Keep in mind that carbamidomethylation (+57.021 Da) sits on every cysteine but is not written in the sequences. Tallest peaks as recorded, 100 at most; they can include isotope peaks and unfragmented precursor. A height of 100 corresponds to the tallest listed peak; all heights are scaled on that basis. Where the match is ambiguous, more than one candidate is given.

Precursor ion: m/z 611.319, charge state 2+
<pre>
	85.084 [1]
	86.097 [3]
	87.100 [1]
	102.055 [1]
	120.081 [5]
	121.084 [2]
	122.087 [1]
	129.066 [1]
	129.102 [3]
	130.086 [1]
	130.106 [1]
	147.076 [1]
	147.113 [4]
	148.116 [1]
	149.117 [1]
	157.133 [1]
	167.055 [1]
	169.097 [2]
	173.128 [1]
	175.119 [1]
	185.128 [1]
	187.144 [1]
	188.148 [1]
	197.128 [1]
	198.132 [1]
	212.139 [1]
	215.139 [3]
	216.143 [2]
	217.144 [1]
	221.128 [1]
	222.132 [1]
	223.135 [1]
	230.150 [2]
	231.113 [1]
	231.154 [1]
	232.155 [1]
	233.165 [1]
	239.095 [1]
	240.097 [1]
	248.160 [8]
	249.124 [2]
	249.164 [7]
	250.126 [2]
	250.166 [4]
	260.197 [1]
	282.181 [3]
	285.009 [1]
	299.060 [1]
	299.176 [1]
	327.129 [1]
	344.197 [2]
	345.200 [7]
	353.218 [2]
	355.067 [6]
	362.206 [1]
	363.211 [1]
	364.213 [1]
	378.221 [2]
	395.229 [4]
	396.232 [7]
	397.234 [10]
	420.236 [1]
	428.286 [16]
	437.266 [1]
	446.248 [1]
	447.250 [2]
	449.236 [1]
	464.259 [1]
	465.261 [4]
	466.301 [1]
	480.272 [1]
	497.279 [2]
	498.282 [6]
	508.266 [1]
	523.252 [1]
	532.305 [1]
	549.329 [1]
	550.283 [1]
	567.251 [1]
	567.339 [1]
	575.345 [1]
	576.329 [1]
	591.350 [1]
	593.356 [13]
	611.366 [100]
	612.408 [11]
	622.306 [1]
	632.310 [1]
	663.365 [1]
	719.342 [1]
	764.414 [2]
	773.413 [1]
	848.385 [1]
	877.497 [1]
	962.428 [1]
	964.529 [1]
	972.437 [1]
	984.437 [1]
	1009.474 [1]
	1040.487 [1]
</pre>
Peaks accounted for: y(1) 147.113, y(3) 362.206, y(4) 449.236, y(5) 550.283, y(6) 663.365, y(7) 764.414, y(8) 877.497, y(9) 964.529, y(1)-H2O 129.102, y(1)-NH3 130.086, y(3)-H2O 344.197, b(2)-H2O 240.097, b(3)-H2O 327.129, a(1) 102.055, immonium L/I 86.097, immonium L/I+i 87.100, y(1)-H2O+i 130.106
Best candidate: EQSITITSTNK
Certainty: 0.90
Matched intensity: 7% | Taxon: Candidatus Nitrosocaldus | Measured neutral mass: 1220.623 Da | Residues whose order the peaks leave open: E1-Q2, T9-N10

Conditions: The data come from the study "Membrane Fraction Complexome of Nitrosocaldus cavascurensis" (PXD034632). Sampled organism(s): Candidatus Nitrosocaldus cavascurensis. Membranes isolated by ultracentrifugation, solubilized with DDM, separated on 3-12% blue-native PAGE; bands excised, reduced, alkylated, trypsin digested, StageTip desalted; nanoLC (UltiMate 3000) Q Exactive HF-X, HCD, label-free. The sample: material: cell membrane fraction; medium: freshwater medium with 1 mM ammonium chloride and 1 mM pyruvate; setting: bioreactor batch culture at 68 °C, pH 7.0; extract: n-dodecyl-beta-D-maltoside solubilized membrane proteins, blue-native PAGE gel bands. Protein cleavage by trypsin. Fragment m/z values are singly charged equivalents where a charge could be assigned, and as recorded otherwise.